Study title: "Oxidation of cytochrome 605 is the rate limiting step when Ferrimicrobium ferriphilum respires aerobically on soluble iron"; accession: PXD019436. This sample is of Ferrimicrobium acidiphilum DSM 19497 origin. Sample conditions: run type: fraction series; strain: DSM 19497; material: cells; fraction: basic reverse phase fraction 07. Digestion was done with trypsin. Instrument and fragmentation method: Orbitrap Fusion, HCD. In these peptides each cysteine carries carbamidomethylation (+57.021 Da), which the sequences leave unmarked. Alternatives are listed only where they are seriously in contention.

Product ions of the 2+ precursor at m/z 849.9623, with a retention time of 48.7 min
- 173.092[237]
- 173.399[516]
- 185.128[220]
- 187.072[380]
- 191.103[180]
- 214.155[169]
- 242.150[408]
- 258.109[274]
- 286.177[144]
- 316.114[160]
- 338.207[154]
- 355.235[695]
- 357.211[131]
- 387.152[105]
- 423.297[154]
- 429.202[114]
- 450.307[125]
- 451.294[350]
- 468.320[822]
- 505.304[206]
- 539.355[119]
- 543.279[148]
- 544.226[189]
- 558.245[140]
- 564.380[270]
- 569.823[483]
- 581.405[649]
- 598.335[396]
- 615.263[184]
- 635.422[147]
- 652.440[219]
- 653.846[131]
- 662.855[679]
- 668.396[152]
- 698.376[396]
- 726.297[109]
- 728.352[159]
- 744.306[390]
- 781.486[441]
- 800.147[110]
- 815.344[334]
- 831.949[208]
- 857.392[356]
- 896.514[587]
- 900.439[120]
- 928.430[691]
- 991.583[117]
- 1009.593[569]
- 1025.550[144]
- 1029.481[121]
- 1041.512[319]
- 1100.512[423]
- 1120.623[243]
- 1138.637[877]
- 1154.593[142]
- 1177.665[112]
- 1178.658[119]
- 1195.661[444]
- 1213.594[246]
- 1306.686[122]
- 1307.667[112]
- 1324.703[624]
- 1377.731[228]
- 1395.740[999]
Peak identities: y2 191.103; b2 242.150; b3 355.235; b4 468.320; b5 581.405; b6 652.440; b7 781.486; b8 896.514; b9 1009.593; b10 1138.637; b11 1195.661; b12 1324.703; b13 1395.740; y2-H2O 173.092; y3-H2O 286.177; y4-H2O 357.211; y6-H2O 543.279; y9-H2O 900.439; y10-H2O 1029.481; y11-H2O 1100.512; y12-H2O 1213.594; b3-NH3 338.207; b4-H2O 450.307; b4-NH3 451.294; b5-NH3 564.380; b9-H2O 991.583; b10-H2O 1120.623; b12-H2O 1306.686; b12-NH3 1307.667; b13-H2O 1377.731; a2 214.155; int. IA 185.128; int. EG 187.072; int. GEA 258.109; int. AED 316.114; int. EGEA 387.152; int. IAED 429.202
Likeliest peptide: QLLIIAEDLEGEALAT
Probability correct: 99%
Also possible: none found
Calculated monoisotopic mass: 1697.9087 Da | Precursor mass error: +0.8 ppm | Bonds covered: 13 of 15 | From protein: Chaperonin GroEL (groEL2, A0A0D8FX83) | Location: 244-259 | Observed mass: 1697.910 Da | Termini: one end was not made by the enzyme | Residues the ladder does not order: Q1-L2, A15-T16